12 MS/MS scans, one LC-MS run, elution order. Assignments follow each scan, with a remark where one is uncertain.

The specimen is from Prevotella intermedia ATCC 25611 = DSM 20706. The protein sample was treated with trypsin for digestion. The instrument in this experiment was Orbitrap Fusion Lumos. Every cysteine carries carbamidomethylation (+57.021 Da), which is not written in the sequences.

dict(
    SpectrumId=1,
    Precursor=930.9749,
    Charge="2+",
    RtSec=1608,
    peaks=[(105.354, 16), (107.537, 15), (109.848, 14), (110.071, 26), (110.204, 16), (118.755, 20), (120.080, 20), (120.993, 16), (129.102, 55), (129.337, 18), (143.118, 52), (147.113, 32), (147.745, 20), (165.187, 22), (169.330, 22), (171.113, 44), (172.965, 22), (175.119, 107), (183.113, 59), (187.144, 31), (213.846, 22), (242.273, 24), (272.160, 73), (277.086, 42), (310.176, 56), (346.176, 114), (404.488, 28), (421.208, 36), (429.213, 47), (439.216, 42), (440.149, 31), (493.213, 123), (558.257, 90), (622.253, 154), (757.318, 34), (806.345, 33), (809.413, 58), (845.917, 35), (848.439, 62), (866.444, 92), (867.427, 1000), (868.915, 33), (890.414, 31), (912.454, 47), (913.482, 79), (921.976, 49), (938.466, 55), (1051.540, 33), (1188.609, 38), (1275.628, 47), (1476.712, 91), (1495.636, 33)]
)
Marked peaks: y1 +R (175.119), y6 (809.413), y7 +E (938.466), y8 +I (1051.540), y9 +H (1188.609), y10 +S (1275.628), y12 +NS (1476.712), y14 2+ +TI (845.917), b2 +GI (171.113), b3 +T (272.160), a2 (143.118), prec-H2O 2+ (921.976), imm. H (110.071)
Best match: GITINSSHIEYETAK[Acetyl]R
Probability correct: 0.55
Precursor neutral mass: 1859.935 Da

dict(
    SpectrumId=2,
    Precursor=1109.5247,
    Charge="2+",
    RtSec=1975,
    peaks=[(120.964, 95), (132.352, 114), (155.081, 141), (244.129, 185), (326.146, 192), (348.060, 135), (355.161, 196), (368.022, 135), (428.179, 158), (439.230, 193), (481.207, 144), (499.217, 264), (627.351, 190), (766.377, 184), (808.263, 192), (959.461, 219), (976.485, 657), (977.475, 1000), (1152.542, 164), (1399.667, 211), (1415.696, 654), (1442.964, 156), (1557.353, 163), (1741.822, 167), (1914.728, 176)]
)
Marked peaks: y9 (976.485), y13 (1415.696), b3 +AAT (244.129), y9-NH3 (959.461), b4-H2O (355.161), b6-H2O (499.217), int. TNPN[Deamidated] (428.179), int. NLPN (439.230)
Best match: AATEGSATNPN[Deamidated]NLPNFGASQQK
Probability correct: 0.15
Runners-up: AATEGSATNPNNLPNFGASQQ[Deamidated]K - 0.15; AATEGSATNPNNLPNFGASQ[Deamidated]QK - 0.10; AATEGSATNPNN[Deamidated]LPNFGASQQK - 0.10
Precursor neutral mass: 2217.035 Da

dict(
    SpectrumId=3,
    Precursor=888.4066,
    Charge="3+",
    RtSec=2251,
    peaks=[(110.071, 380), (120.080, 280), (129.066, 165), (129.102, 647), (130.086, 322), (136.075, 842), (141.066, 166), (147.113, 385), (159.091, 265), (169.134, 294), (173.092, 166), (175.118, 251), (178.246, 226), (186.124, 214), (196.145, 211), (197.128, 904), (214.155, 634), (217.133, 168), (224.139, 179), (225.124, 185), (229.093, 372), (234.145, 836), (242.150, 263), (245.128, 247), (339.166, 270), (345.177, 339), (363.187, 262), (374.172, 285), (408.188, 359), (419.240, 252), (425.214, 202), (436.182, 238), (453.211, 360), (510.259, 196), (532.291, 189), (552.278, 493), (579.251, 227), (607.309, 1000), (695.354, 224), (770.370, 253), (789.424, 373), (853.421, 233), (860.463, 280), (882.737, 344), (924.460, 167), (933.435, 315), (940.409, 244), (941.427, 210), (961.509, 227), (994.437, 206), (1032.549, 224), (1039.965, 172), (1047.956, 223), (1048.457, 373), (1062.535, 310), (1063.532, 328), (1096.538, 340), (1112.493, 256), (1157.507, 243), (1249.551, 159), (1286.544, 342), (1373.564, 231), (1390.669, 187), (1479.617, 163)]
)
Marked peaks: -
Best match: unassigned
Precursor neutral mass: 2662.198 Da

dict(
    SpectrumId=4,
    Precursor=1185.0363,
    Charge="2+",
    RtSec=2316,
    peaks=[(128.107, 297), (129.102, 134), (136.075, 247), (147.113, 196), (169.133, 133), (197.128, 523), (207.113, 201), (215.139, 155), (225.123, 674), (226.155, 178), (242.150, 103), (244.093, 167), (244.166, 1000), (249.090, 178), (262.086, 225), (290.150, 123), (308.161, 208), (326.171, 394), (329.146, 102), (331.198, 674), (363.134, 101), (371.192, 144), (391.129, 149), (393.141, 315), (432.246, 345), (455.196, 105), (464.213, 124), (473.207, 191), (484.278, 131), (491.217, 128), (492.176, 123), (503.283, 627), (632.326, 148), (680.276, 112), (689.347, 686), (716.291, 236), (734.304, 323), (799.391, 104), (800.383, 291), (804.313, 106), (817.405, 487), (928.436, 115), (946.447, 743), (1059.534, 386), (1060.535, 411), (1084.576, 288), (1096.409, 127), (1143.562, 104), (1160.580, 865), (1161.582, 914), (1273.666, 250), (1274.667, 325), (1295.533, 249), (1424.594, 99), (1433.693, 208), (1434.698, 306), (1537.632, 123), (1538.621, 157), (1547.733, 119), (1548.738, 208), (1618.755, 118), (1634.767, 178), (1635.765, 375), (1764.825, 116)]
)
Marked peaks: y1 +K (147.113), y2 +P (244.166), y3 +S (331.198), y4 +T (432.246), y5 +A (503.283), y6 +E (632.326), y7 +G (689.347), y8 +Q (817.405), y9 +E (946.447), y10 +L (1059.534), y11 +T (1160.580), y12 +I (1273.666), y13 +C (1433.693), y14 +N (1547.733), y15 +S (1634.767), b9 (1096.409), y2-H2O (226.155), y8-H2O (799.391), y8-NH3 (800.383), y9-H2O (928.436), y11-NH3 (1143.562), b7-H2O (804.313), a1 (129.102), int. IT-H2O (197.128), int. IT (215.139), int. NE (244.093), int. TM[Oxidation] (249.090), int. M[Oxidation]N (262.086), int. TM[Oxidation]N (363.134), int. LEQ (371.192), int. M[Oxidation]NE (391.129), int. TM[Oxidation]NE (492.176), y10 iso1 (1060.535), y11 iso1 (1161.582), y12 iso1 (1274.667), y13 iso1 (1434.698), y14 iso1 (1548.738)
Best match: [Carbamyl]-LSTM[Oxidation]NESNCITLEQGEATSPK
Probability correct: 0.40
Precursor neutral mass: 2368.058 Da

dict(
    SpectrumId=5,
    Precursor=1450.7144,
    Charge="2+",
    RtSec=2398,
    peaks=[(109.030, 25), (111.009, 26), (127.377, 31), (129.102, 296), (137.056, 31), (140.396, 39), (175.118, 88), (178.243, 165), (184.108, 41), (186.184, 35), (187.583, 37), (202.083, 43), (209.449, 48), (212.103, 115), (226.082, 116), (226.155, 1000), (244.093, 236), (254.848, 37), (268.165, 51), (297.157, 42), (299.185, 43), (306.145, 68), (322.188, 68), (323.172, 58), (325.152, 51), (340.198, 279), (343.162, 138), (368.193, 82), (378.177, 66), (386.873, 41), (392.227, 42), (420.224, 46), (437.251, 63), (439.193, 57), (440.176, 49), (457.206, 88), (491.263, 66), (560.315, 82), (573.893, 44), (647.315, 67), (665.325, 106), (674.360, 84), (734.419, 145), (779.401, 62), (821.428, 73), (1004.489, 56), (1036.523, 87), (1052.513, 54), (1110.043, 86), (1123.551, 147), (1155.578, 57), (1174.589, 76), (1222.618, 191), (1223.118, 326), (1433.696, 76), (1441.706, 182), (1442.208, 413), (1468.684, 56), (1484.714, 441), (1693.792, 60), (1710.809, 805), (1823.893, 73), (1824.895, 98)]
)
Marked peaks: y1 +R (175.118), y6 (560.315), y7 +N (674.360), y8 +F (821.428), y10 +NT (1036.523), y11 +S (1123.551), y14 +PTY (1484.714), y16 +PE (1710.809), y17 +L (1823.893), y19 2+ +PS (1004.489), y21 2+ +PN (1110.043), y23 2+ +PK (1222.618), b2 +[Acetyl]-SN (244.093), b3 +V (343.162), b4 +N (457.206), b7 +PKP (779.401), y16-NH3 (1693.792), y20-H2O 2+ (1052.513), b2-H2O (226.082), b3-H2O (325.152), b4-H2O (439.193), b4-NH3 (440.176), b6-NH3 (665.325), prec-H2O 2+ (1441.706), prec-NH3 2+ (1442.208), int. NP-CO (184.108), int. SN (202.083), int. NP (212.103), int. PK (226.155), int. NPK (340.198), int. NPKP (437.251), y23 2+ iso1 (1223.118), y17 iso1 (1824.895)
Best match: [Acetyl]-SNVNPKPNPSLPEPTYSNTFNGTGGIR
Probability correct: 0.80
Precursor neutral mass: 2899.414 Da

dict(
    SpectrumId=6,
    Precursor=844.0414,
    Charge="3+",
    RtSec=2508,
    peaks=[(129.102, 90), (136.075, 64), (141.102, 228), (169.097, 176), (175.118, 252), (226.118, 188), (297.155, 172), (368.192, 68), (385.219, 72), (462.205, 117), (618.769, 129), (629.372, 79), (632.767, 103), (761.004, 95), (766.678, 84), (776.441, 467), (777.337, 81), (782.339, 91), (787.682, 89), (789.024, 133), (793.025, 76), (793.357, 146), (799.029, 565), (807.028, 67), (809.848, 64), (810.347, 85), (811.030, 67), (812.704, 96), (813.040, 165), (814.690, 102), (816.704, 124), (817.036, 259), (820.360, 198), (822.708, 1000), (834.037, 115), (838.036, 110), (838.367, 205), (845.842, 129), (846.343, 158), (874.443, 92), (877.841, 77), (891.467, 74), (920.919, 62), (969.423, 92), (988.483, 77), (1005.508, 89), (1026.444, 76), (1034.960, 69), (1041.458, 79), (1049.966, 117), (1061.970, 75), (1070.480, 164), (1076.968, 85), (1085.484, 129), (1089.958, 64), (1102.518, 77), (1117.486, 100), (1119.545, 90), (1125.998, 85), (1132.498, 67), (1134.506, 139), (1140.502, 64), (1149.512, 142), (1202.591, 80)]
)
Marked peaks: y1 +R (175.118), y5 (629.372), y6 +F (776.441), y7 +D (891.467), y8 +N (1005.508), y9 +N (1119.545), y19 2+ (1117.486), y21 3+ +PQ (820.360), b2 +AP (169.097), b3 +Q (297.155), b4 +A (368.192), y3-NH3 (385.219), y7-NH3 (874.443), y8-NH3 (988.483), y9-NH3 (1102.518), y10-CH4SO (1202.591), y19-CH4SO 2+ (1085.484), a2 (141.102), prec-CH4SO 3+ (822.708), prec-H2O 3+ (838.036), prec-NH3 3+ (838.367)
Best match: APQANNAFVSPEM[Oxidation]NNDFVQNLR plus a calcium ion in place of two protons (+37.947 Da), site not determined
Probability correct: 0.40
Precursor neutral mass: 2529.102 Da

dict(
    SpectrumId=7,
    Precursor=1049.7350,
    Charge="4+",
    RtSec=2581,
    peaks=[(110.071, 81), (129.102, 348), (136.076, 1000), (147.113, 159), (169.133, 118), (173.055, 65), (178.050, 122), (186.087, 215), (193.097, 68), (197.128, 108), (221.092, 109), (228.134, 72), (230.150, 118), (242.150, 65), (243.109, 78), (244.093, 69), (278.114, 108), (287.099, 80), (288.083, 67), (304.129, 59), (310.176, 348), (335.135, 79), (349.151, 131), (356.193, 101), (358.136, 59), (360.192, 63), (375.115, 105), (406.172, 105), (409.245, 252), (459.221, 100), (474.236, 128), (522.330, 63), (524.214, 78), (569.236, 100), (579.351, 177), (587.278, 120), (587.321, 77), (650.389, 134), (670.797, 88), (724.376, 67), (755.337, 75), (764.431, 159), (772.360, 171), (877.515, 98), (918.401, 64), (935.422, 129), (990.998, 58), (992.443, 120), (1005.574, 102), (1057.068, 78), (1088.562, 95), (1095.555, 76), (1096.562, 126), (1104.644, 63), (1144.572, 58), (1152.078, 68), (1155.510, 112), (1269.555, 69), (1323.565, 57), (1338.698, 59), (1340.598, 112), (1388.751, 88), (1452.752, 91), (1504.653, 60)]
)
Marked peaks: y1 +K (147.113), y2 +Y (310.176), y3 +V (409.245), y4 +I (522.330), y5 +G (579.351), y6 +A (650.389), y7 +N (764.431), y8 +L (877.515), y9 +Q (1005.574), y10 +V (1104.644), y19 2+ (1096.562), b2 +TK (230.150), b4 +ND (459.221), b6 +GA (587.278), b8 +GQ (772.360), b9 +Y (935.422), b10 +G (992.443), b11 +Y (1155.510), b12 +N (1269.555), b13 +A (1340.598), b13 2+ (670.797), y1-H2O (129.102), y20-NH3 2+ (1152.078), b8-NH3 (755.337), b9-NH3 (918.401), b13-NH3 (1323.565), int. PV-CO (169.133), int. DG (173.055), int. GQ (186.087), int. YG-CO (193.097), int. PV (197.128), int. YG (221.092), int. NI (228.134), int. QL (242.150), int. NAG (243.109), int. DQ (244.093), int. YN (278.114), int. NDG (287.099), int. GYN (335.135), int. GQY (349.151), int. QLN (356.193), int. NDGA (358.136), int. PVY (360.192), int. GQYG (406.172), int. PVYN (474.236), int. PVYNI (587.321), int. PVYNIH (724.376), imm. H (110.071), imm. Y (136.076)
Best match: TKNDGAGQYGYNAYSNGDQPVYNIHNSM[Dioxidation]VQLNAGIVYK
Probability correct: 0.80
Precursor neutral mass: 4194.911 Da

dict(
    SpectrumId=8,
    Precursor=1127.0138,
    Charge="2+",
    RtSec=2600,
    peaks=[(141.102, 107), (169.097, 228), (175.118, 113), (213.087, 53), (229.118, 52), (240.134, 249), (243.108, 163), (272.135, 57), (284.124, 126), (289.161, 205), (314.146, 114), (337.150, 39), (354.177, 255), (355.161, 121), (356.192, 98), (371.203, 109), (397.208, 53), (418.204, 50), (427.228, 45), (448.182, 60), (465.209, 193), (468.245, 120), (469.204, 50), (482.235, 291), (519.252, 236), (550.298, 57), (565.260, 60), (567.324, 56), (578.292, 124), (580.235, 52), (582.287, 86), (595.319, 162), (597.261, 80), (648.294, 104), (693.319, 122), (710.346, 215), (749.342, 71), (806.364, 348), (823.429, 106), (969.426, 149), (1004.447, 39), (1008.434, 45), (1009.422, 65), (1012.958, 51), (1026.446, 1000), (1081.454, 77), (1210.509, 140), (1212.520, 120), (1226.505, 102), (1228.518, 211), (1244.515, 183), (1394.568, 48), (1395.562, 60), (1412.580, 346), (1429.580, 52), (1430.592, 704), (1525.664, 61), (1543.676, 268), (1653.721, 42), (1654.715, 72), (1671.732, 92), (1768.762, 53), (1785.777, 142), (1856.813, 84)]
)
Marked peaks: y1 +R (175.118), y2 +N (289.161), y3 +E (418.204), y4 +T (519.252), y5 +E (648.294), y6 +T (749.342), y7 +G (806.364), y8 +Y (969.426), y9 +G (1026.446), y10 +W[Dioxidation] (1244.515), y11 +W (1430.592), y12 +I (1543.676), y13 +Q (1671.732), y14 +N (1785.777), y15 +A (1856.813), y17 2+ +PA (1012.958), b2 +ID (229.118), b4 +PA (397.208), b5 +A (468.245), b6 +N (582.287), b7 +Q (710.346), b8 +I (823.429), y2-NH3 (272.135), y9-H2O (1008.434), y9-NH3 (1009.422), y10-H2O (1226.505), y11-H2O (1412.580), y12-H2O (1525.664), y13-H2O (1653.721), y13-NH3 (1654.715), y14-NH3 (1768.762), y17-NH3 2+ (1004.447), b6-NH3 (565.260), b7-NH3 (693.319), int. PA-CO (141.102), int. PA (169.097), int. DP (213.087), int. PAA (240.134), int. NQ (243.108), int. DPA (284.124), int. ANQ (314.146), int. PAAN (354.177), int. DPAA (355.161), int. NQI (356.192), int. ANQI (427.228), int. PAANQ (482.235), int. PAANQI (595.319)
Best match: IDPAANQIWW[Dioxidation]GYGTETENR
Probability correct: 0.85
Runners-up: IDPAANQIW[Dioxidation]WGYGTETENR - 0.05
Mods: dioxidation on W10; Mass error: -0.2 ppm; Precursor neutral mass: 2252.013 Da

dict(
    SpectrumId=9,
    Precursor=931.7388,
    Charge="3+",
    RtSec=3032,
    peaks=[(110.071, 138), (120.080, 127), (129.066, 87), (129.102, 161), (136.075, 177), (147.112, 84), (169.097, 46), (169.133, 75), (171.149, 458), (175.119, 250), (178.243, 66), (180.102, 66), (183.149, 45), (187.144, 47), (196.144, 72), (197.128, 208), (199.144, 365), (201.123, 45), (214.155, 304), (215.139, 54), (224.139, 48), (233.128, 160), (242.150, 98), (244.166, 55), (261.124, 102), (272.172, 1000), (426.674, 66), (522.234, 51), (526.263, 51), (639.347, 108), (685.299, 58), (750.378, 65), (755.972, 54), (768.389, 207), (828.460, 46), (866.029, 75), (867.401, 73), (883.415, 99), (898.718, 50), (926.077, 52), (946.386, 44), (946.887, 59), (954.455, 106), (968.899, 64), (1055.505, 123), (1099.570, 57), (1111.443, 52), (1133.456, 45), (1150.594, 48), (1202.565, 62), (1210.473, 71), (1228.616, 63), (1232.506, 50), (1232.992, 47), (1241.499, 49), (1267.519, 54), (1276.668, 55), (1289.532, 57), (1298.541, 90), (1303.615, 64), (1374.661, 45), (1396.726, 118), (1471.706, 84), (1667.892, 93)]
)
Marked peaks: y1 +R (175.119), y4 +SYT (526.263), y5 +I (639.347), y6 +E (768.389), y7 +D (883.415), y8 +A (954.455), y9 +T (1055.505), y10 +F (1202.565), y11 +T (1303.615), y12 +A (1374.661), y13 +P (1471.706), y19 2+ (1133.456), y21 2+ +TD (1241.499), y23 3+ +VL (898.718), b2 +VV (199.144), y6-H2O (750.378), y21-NH3 2+ (1232.992), y22-NH3 2+ (1289.532), a2 (171.149), imm. F (120.080), imm. Y (136.075)
Best match: VVLTDGNDFYCPATFTADEISYTR and a calcium ion in place of two protons (+37.947 Da), position not fixed by the fragments
Probability correct: 0.90
Precursor neutral mass: 2792.195 Da

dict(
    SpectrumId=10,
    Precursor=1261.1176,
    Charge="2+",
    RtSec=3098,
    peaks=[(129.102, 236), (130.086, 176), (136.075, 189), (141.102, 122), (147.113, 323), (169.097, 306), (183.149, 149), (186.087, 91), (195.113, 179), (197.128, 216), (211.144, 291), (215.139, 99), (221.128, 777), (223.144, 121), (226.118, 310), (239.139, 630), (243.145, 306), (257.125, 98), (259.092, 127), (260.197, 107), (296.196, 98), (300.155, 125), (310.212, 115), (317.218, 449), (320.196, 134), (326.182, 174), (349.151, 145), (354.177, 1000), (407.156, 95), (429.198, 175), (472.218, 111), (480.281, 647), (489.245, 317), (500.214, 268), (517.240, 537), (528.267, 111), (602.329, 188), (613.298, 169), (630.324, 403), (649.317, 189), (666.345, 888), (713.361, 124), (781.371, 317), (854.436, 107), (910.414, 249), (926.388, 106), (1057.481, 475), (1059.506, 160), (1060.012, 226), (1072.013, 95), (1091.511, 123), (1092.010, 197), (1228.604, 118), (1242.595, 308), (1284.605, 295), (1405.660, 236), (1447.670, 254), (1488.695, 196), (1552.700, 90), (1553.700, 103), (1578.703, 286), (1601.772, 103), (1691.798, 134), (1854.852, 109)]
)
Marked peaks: y1 +K (147.113), y2 +I (260.197), y3 +G (317.218), y4 +Y (480.281), y6 +GE (666.345), y7 +D (781.371), y8 +E (910.414), y9 +F (1057.481), y11 +GK[Acetyl] (1284.605), y12 +Y (1447.670), y13 +M (1578.703), y14 +I (1691.798), y15 +Y (1854.852), b2 +IT (215.139), y1-H2O (129.102), y1-NH3 (130.086), y6-NH3 (649.317), b2-H2O (197.128), b3-H2O (296.196), int. PAG (226.118), int. AGQ (257.125), int. GQY (349.151), int. PAGQ (354.177), int. GEYG (407.156), int. PAGQY (517.240), int. PAGQYI (630.324), imm. Y (136.075)
Best match: ITVPAGQYIMYGK[Acetyl]FEDGEYGIK
Probability correct: 0.90
Mods: acetylation on K13; Mass error: -1.6 ppm; Precursor neutral mass: 2520.221 Da

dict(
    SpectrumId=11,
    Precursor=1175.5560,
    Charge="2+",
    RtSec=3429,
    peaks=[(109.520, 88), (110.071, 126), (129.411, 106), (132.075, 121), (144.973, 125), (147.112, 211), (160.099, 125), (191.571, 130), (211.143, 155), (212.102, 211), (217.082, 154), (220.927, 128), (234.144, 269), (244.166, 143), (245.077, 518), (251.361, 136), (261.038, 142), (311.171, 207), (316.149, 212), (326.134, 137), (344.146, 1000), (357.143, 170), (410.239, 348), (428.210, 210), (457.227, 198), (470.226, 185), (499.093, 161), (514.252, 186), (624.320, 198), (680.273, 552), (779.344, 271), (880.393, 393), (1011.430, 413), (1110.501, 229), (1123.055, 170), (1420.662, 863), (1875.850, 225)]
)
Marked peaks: y1 +K (147.112), y2 +S (234.144), y6 (680.273), y7 +V (779.344), y8 +T (880.393), y9 +M (1011.430), y10 +V (1110.501), y13 +PNV (1420.662), b2 +[Acetyl]-SD (245.077), b3 +V (344.146), b4 +L (457.227), b5 +G (514.252), y18-H2O (1875.850), b3-H2O (326.134), a2 (217.082), a3 (316.149), int. PN (212.102), int. VPN (311.171), int. VPNV (410.239)
Best match: [Acetyl]-SDVLGTTDVPNVVMTVTDDDSK
Probability correct: 0.85
Mods: acetylation on the N-terminus; Mass error: +3.4 ppm; Precursor neutral mass: 2349.097 Da

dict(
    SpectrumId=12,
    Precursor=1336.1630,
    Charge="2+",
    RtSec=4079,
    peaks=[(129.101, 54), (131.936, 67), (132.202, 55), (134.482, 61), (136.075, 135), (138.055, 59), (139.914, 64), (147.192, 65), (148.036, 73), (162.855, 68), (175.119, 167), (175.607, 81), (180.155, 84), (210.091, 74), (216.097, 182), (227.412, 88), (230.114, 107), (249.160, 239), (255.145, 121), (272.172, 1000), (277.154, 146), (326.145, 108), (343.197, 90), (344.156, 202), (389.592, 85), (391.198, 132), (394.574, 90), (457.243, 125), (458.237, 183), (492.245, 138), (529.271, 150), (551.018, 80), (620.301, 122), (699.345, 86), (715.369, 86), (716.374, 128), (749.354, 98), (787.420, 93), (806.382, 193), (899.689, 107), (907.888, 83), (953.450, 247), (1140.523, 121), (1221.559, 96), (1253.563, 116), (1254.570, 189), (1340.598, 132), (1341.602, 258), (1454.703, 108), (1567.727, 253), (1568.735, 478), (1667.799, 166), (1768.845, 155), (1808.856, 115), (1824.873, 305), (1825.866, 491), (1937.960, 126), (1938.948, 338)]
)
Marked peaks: y1 +R (175.119), y2 +P (272.172), y4 +GE (458.237), y5 +A (529.271), y7 +GY (749.354), y8 +G (806.382), y9 +F (953.450), y11 +NW (1253.563), y12 +S (1340.598), y14 +N[Deamidated]L (1568.735), y15 +V (1667.799), y16 +T (1768.845), y17 +G (1825.866), y18 +L (1938.948), b2 +YI (277.154), b3 +N (391.198), b4 +T (492.245), b5 +Q (620.301), y2-NH3 (255.145), y17-NH3 (1808.856), b6-H2O (715.369), b6-NH3 (716.374), a2 (249.160), int. NT (216.097), int. TQ (230.114), int. NTQ-H2O (326.145), int. TQL (343.197), int. NTQ (344.156), int. INTQ (457.243), imm. Y (136.075)
Best match: YINTQLLGTVN[Deamidated]LSNWFGGYAGEPR
Probability correct: 0.60
Runners-up: YINTQLLGTVNLSN[Deamidated]WFGGYAGEPR - 0.20
Precursor neutral mass: 2670.311 Da